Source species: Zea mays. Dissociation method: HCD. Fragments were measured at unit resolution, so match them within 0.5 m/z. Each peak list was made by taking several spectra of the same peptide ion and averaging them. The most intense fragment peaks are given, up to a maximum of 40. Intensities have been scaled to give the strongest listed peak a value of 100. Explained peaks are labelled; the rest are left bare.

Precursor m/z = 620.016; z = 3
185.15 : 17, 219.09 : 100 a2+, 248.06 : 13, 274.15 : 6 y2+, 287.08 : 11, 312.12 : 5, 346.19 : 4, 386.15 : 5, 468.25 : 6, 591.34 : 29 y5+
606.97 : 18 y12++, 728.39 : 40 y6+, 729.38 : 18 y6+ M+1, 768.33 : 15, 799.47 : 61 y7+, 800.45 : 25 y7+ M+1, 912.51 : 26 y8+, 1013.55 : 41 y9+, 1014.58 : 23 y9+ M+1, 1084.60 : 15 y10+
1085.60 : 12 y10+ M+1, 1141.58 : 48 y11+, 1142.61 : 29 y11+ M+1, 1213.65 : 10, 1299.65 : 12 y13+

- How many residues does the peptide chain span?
  19 residues long.

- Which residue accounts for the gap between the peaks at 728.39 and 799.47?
  Peak-to-peak difference 71.08; matches alanine (A), residue mass 71.04.

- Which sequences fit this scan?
  VFLAGASAGATIAHFVAVR
Confidence: 0.99

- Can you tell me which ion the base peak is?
  Peak at m/z 219.09, assigned a2+: the first 2 residues (VF), charge 1+, minus CO.

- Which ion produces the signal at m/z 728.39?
  That's y6+ at m/z 728.39, in other words the last 6 residues (HFVAVR), charge 1+.

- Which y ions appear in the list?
  y2, y5, y6, y7, y8, y9, y10, y11, y12 and y13.